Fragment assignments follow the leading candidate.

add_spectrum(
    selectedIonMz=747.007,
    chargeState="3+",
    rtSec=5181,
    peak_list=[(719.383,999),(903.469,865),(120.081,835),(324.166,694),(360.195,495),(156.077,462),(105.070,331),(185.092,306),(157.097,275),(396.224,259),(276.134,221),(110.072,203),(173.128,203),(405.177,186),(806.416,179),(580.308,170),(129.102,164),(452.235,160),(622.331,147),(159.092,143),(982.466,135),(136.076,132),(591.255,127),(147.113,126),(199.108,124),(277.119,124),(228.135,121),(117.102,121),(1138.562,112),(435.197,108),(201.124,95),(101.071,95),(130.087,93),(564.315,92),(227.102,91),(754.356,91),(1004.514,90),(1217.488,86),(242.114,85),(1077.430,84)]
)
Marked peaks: 156.08 y1, 324.17 y3, 622.33 y6, 719.38 y7, 360.20 y7^2+, 806.42 y8, 903.47 y9, 452.24 y9^2+, 1004.51 y10, 276.13 b3, 405.18 b4, 591.26 b5, 1077.43 b10, 435.20 y4-NH3, 1217.49 b12-H2O, 101.07 a2, 157.10 int(PS-CO), 185.09 int(PS), 199.11 int(TP), 242.11 int(SPG), 277.12 int(FE), 396.22 int(PGLQ), 564.32 int(PGLQPA), 580.31 int(PSPGLQ), 110.07 immonium H, 120.08 immonium F, 159.09 immonium W
Putative peptide: AGFEWNEDGAGTTPSPGLQPAH
Reliability: 99%
Modifications: none; Molecular formula: C98H139N27O34; Calculated monoisotopic mass: 2237.9978 Da; Intensity explained: 81%; Cleavages seen: 11 of 21; Protein: Pigment epithelium-derived factor (SERPINF1, P36955); Protein's organism: Homo sapiens; Precursor neutral mass: 2237.999 Da; Residues the ladder does not order: A1-F3, N6-A10, G11-T12, G17-Q19, P20-A21

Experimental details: Sample source (organism): Homo sapiens. Conditions of this sample: extract: depleted plasma, basic reversed-phase peptide fraction; fraction: 6. Fragmentation by HCD.